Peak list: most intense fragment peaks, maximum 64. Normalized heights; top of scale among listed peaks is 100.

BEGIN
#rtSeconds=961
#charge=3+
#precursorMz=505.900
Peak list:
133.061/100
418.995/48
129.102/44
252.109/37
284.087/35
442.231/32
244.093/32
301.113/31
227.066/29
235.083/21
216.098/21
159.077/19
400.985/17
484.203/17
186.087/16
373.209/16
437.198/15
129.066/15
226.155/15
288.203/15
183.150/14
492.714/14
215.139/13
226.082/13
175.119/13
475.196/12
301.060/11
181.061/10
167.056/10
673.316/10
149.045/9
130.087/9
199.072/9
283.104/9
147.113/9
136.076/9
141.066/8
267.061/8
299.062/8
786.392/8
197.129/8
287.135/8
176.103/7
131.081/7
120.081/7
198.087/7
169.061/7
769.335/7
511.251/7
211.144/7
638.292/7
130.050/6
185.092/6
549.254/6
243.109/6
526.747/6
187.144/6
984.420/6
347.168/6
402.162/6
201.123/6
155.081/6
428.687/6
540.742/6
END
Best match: NHKEEMSQLTGQN, 0.99
Share of listed intensity explained: 33%
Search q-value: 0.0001
Neutral mass: 1514.678 Da
Order not fixed by the main ion series: N1-H2, K3-E5, T10-Q12
Annotated peaks: 133.061 = y1 | 235.083 = b2-17 | 243.109 = y2-18 | 244.093 = y2-17 | 252.109 = b2 | 287.135 = internal TGQ | 301.113 = y3-17 | 402.162 = y4-17 | 428.687 = b7^2 | 484.203 = b8-17^2 | 492.714 = b8^2 | 540.742 = b9-17^2 | 549.254 = b9^2 | 638.292 = b5 | 769.335 = b6 | 984.420 = b8

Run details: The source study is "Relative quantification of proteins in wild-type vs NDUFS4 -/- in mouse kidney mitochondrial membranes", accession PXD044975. In terms of species, the sample is from Mus musculus. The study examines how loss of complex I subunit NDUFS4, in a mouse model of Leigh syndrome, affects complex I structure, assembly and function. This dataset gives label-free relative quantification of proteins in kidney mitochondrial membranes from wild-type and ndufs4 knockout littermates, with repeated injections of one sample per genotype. Sample details: material: kidney mitochondrial membranes; genotype: Ndufs4 knockout (-/-); health: Leigh syndrome model; time: age 4-5 weeks. Enzyme: trypsin. Spectra were acquired by HCD fragmentation; the instrument was Q Exactive HF.